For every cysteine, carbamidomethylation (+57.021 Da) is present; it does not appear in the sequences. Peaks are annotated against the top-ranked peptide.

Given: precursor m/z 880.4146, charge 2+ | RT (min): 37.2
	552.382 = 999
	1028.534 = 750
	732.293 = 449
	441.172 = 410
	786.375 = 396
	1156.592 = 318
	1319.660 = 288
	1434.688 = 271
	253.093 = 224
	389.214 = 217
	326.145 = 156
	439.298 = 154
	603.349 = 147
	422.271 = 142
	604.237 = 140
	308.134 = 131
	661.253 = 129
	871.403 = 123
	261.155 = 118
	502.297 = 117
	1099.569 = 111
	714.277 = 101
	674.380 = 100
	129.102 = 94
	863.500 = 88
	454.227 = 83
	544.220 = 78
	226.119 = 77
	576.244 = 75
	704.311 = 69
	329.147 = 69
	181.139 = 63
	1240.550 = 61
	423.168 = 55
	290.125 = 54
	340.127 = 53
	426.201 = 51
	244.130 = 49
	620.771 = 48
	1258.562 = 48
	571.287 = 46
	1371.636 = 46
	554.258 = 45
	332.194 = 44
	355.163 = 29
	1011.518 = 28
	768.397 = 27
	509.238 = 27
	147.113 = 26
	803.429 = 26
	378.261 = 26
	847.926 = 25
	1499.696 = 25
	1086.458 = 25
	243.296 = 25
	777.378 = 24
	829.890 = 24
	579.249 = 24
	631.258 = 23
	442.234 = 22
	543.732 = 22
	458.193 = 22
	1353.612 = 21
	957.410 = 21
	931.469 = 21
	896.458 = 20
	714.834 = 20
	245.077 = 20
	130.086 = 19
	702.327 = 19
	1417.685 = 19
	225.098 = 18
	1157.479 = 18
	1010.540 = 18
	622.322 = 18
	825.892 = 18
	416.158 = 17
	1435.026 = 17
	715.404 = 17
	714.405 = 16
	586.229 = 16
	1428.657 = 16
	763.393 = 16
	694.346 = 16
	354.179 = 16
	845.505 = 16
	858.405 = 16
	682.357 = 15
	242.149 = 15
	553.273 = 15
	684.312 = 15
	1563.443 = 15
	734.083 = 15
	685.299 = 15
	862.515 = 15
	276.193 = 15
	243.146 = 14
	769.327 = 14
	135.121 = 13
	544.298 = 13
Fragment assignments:
129.102  y1-H2O
130.086  y1-NH3
147.113  y1
225.098  int SH
226.119  int PQ
242.149  int LGA
243.146  y2-H2O
244.130  y2-NH3
253.093  int HD
261.155  y2
308.134  b3-H2O
326.145  b3
329.147  int QEA
332.194  y3
340.127  int SHD
354.179  int GAPQ
355.163  int PQE
389.214  y4
416.158  int HDY
423.168  b4-H2O
426.201  int APQE
441.172  b4
502.297  y5
543.732  b10^2+
576.244  a5
579.249  b11^2+
586.229  b5-H2O
603.349  y6
604.237  b5
620.771  b12-H2O^2+
661.253  b6
674.380  y7
714.277  b7-H2O
714.834  b14^2+
732.293  b7
777.378  y15-H2O^2+
786.375  y15^2+
803.429  y8
829.890  y16^2+
871.403  parent-H2O^2+
931.469  y9
957.410  b9
1010.540  y10-H2O
1011.518  y10-NH3
1028.534  y10
1086.458  b10
1099.569  y11
1156.592  y12
1157.479  b11
1319.660  y13
1353.612  b13-H2O
1371.636  b13
1417.685  y14-NH3
1428.657  b14
1434.688  y14
1499.696  b15
Putative IDs:
* TSHDYGAPQEATLGANK (0.99)
Modified residues: none
Molecular formula: C74H114N22O28
Calculated monoisotopic mass: 1758.8173 Da
Matched intensity: 70%
Bonds covered: 16 of 16
Taxon: Homo sapiens
Order taken from the database: none

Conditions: The analysed material came from Homo sapiens. Fragmentation was carried out by HCD.